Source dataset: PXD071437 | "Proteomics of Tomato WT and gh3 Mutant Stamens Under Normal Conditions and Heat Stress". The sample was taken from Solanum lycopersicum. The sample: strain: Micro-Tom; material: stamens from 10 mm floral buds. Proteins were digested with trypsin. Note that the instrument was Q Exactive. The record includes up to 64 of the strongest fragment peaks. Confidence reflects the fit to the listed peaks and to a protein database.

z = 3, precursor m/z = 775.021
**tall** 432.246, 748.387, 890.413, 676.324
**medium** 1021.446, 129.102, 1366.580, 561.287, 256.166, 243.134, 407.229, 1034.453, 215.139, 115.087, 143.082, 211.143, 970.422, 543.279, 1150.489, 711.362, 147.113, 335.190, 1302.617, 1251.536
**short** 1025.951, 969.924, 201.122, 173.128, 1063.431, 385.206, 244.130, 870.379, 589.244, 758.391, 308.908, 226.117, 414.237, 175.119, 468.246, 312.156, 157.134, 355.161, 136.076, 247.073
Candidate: AAIETVEDKDTEMDVDEPSTK
Assignment confidence: secure, 99%
PTMs: none
Chemical formula: C95H155N23O42S
Calculated monoisotopic mass: 2322.0421 Da
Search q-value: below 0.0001
Organism: Solanum lycopersicum
Observed mass: 2322.041 Da
Order not shown by the fragments: T5-K9, D14-V15, S19-T20
Labelled peaks:
a2 115.087
y1-H2O 129.102
b2 143.082
y1 147.113
TV-CO internal 173.128
TV internal 201.122
IE-CO internal 215.139
IE internal 243.134
DK internal 244.130
MD internal 247.073
b3 256.166
y3 335.190
b4 385.206
y4-H2O 414.237
y4 432.246
b5-H2O 468.246
y5-H2O 543.279
y5 561.287
y6 676.324
y8 890.413
y17++ 969.924
y17++ M+1 970.422
y9 1021.446
y18-NH3++ 1025.951
y18++ 1034.453
y10 1150.489
y11 1251.536
b12 1302.617
y12 1366.580